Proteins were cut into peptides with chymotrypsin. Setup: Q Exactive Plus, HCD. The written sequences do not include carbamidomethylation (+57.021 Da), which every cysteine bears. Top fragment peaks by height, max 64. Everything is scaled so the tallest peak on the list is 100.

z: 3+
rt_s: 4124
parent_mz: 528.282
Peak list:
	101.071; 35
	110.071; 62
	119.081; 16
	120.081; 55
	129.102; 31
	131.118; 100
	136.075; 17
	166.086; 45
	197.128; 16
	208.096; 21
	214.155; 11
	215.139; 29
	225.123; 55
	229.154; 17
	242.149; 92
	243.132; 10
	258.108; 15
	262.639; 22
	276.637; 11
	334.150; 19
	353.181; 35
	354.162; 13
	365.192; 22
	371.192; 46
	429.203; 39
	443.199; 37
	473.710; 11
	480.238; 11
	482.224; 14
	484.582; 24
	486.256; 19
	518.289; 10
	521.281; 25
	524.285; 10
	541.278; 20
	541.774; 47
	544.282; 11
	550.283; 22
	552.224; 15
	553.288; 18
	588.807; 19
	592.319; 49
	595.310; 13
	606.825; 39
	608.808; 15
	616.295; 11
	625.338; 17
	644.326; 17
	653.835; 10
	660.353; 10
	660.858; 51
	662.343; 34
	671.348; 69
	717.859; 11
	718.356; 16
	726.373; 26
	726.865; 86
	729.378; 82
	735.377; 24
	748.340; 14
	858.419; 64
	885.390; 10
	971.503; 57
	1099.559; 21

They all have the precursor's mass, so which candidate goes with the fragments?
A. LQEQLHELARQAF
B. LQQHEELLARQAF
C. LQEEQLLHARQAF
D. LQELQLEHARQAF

D

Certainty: 99%
Annotation: y1 (166.086); y4 (521.281); y5 (592.319); y6 (729.378); y6 2+ (365.192); y7 (858.419); y8 (971.503); y8 2+ (486.256); y9 (1099.559); y9 2+ (550.283); y10 2+ (606.825); y11 2+ (671.348); y12 2+ (735.377); b2 (242.149); b3 (371.192); y9-H2O 2+ (541.278); y9-NH3 2+ (541.774); y11-H2O 2+ (662.343); y12-H2O 2+ (726.373); y12-NH3 2+ (726.865); b2-NH3 (225.123); b3-H2O (353.181); b3-NH3 (354.162); b5-NH3 (595.310); a2 (214.155); int. EL-CO (215.139); int. EL (243.132); int. QE (258.108); imm(Q) (101.071); imm(H) (110.071); imm(F) (120.081)